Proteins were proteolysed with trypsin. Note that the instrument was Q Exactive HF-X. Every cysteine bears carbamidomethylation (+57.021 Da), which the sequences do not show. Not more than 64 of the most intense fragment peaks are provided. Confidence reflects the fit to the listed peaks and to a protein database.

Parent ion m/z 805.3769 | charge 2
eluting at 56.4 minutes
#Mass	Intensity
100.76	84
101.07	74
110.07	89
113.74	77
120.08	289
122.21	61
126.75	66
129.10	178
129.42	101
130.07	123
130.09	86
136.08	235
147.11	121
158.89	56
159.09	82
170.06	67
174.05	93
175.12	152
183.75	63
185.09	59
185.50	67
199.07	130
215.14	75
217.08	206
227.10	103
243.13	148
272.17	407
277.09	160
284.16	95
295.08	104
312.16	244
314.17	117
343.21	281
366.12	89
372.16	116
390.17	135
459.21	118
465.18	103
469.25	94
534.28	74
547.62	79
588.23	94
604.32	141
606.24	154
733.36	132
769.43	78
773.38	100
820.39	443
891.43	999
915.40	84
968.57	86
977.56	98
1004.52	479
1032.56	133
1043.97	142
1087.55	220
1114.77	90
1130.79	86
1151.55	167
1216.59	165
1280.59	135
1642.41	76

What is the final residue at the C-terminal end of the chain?
Arginine, R.

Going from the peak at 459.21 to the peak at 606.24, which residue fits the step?
Observed 147.03, residue mass 147.04, matched to methionine (M) with oxidation.

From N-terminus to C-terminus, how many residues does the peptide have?
Its length is 14 residues.

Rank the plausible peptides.
DTLEM[+15.9949]IASENFAPR - confident

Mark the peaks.
y8 = 891.43; y9 = 1004.52; y7 = 820.39; y2 = 272.17; F immonium = 120.08; y3 = 343.21; b3-18 = 312.16; y10-64 = 1087.55; b2 = 217.08; y10 = 1151.55; y11-64 = 1216.59; int. EM[+15.9949] = 277.09; b5 = 606.24; y1 = 175.12; int. LE = 243.13; y5 = 604.32; int. LEM[+15.9949] = 390.17; y11 = 1280.59; y6 = 733.36; b2-18 = 199.07; b4 = 459.21; int. LEM[+15.9949]-18 = 372.16; p-64^2 = 773.38; b5-18 = 588.23; int. TL = 215.14

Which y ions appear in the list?
y1, y2, y3, y5, y6, y7, y8, y9, y10 and y11.

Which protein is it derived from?
Serine hydroxymethyltransferase 1 (glyA1, P9WGI8, Mycobacterium tuberculosis), residues 37 to 50.

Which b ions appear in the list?
b2, b4 and b5.

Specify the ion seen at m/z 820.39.
m/z: 820.39 | Ion: y7 | Description: the last 7 residues (SENFAPR), charge 1+